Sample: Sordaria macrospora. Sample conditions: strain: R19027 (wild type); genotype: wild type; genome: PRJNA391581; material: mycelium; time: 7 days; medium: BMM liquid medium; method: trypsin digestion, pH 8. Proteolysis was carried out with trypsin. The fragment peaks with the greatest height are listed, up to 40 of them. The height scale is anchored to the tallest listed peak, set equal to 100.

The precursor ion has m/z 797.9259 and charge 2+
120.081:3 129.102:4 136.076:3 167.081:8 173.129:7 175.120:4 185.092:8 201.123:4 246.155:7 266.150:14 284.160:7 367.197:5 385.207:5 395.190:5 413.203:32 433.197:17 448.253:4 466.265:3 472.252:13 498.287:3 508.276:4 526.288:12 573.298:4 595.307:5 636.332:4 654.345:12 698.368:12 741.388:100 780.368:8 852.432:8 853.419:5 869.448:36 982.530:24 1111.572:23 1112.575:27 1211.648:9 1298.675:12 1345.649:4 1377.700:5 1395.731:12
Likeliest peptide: SLPSVEIQPATPEAR, probability 99%
Modified residues: none | Formula: C69H115N19O24 | Monoisotopic mass: 1593.8362 Da | Precursor mass error: +0.6 ppm | Matched intensity: 76% | Bonds covered: 10 of 14 | Protein: WW domain-containing protein (SMACR_12886, A0A8S8ZYV8) | Observed mass: 1593.837 Da | Specificity: one end was not made by the enzyme
Assigned peaks: 167.081: PS-H2O internal; 173.129: a2; 175.120: y1; 185.092: PS internal; 201.123: b2; 246.155: y2; 266.150: PSV-H2O internal; 284.160: PSV internal; 367.197: b4-H2O; 385.207: b4; 413.203: PSVE internal; 466.265: b5-H2O; 472.252: y4; 526.288: PSVEI internal; 573.298: y5; 595.307: b6-H2O; 654.345: PSVEIQ internal; 741.388: y7; 869.448: y8; 982.530: y9; 1111.572: y10; 1112.575: y10 isotope; 1377.700: y13-NH3